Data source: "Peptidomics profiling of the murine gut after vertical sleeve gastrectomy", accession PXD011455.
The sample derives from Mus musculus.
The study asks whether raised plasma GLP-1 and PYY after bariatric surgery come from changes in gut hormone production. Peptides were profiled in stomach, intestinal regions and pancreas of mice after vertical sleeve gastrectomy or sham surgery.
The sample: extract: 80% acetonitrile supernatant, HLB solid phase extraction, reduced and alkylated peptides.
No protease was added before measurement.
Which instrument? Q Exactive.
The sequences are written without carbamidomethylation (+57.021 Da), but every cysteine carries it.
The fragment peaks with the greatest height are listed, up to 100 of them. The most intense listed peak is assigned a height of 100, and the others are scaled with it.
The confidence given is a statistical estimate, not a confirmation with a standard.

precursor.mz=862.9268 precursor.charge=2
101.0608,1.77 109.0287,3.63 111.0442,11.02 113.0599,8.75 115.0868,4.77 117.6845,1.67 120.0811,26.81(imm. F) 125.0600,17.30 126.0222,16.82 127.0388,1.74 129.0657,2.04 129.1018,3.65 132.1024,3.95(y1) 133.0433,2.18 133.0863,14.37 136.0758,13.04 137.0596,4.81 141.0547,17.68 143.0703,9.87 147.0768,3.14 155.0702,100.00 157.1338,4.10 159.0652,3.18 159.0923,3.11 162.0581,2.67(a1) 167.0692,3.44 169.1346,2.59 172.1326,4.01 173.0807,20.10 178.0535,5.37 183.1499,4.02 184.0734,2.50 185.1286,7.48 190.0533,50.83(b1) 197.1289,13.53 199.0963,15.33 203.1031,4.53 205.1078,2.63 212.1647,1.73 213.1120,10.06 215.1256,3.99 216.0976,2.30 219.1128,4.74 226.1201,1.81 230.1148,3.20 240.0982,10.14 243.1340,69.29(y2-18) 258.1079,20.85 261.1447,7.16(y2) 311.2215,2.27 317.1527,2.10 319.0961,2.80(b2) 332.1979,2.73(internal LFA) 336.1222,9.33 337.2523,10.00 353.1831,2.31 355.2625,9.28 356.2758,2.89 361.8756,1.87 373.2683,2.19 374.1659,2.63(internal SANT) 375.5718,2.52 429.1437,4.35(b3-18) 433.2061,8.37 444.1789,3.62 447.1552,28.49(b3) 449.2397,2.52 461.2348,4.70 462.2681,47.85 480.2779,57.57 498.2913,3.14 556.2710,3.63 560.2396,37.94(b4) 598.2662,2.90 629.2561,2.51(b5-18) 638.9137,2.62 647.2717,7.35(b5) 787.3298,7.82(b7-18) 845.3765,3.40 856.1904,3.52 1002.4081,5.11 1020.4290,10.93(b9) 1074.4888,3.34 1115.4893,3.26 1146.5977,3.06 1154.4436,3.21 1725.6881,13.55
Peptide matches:
  (+42.01)-M(+15.99)EQLSSANTLFALEL - 99%
Chemical formula: C75H121N17O27S; Calculated monoisotopic mass: 1723.8339 Da; Precursor error: +3.0 ppm; Share of listed intensity explained: 30%; Cleavages seen: 8 of 14; Organism: Mus musculus; Observed mass: 1723.839 Da